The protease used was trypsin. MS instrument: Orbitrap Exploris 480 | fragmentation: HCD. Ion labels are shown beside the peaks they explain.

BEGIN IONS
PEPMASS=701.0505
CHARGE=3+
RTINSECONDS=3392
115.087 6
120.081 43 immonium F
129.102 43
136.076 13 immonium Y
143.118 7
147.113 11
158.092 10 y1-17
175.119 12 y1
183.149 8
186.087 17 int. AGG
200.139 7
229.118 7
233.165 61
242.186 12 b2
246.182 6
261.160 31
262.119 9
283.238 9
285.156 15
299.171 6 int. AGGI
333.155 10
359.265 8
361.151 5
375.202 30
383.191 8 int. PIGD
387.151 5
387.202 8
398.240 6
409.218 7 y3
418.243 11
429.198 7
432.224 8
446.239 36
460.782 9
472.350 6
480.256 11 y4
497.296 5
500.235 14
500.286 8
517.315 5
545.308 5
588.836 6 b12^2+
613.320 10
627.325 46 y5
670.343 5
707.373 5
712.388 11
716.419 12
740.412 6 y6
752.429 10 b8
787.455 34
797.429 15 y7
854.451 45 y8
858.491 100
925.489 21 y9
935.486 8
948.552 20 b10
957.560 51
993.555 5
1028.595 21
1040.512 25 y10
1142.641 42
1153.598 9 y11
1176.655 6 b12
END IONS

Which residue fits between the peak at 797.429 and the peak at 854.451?
The spacing of 57.022 matches glycine (G), whose residue mass is 57.021.

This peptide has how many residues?
Peptide length = 21 residues.

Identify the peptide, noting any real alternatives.
* LKPIGDAGPVIDAGGIFAYAR (prob. 0.99)
Further peaks fit a co-eluting peptide: LFNAVAAEDLIVK/2 at m/z 701.90, with 147.113 -> y1, 246.182 -> y2, 261.160 -> b2, 359.265 -> y3, 375.202 -> b3, 446.239 -> b4, 472.350 -> y4, 545.308 -> b5, 716.419 -> y6, 787.455 -> y7, 858.491 -> y8, 957.560 -> y9, 1028.595 -> y10, 1142.641 -> y11